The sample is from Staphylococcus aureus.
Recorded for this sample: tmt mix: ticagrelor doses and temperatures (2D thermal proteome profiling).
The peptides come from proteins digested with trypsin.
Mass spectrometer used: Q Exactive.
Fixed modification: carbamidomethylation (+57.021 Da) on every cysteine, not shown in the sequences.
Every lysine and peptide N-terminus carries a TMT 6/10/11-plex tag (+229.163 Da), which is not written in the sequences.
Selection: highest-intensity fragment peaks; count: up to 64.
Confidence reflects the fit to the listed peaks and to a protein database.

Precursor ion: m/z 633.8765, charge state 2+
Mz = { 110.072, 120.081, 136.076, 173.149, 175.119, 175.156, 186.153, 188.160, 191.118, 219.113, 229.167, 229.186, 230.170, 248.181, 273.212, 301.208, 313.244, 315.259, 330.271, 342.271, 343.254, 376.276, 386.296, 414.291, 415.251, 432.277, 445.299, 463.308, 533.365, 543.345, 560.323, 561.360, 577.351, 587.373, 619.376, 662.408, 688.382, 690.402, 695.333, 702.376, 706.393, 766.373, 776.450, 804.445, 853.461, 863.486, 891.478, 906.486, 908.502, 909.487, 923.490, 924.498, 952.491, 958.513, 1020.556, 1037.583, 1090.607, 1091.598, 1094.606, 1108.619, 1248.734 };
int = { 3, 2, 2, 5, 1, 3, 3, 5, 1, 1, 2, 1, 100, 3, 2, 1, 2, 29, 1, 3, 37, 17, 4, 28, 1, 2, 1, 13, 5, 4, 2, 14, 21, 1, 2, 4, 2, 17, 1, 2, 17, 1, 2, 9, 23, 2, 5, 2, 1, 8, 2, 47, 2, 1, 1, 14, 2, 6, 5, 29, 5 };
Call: LFSEQGK
Estimated probability: 30%
Could also be: LSM(+15.99)LNSK - 5%; something unlisted - 65%
Observed mass: 1265.738 Da
Annotated peaks (first sequence): 120.081 is imm F; 230.170 is whole tag; 315.259 is a(1); 343.254 is b(1); 376.276 is y(1); 543.345 is y(3)-H2O; 561.360 is y(3); 577.351 is b(3); 688.382 is b(4)-H2O; 690.402 is y(4); 706.393 is b(4); 863.486 is a(6); 891.478 is b(6); 906.486 is y(6)-H2O; 924.498 is y(6)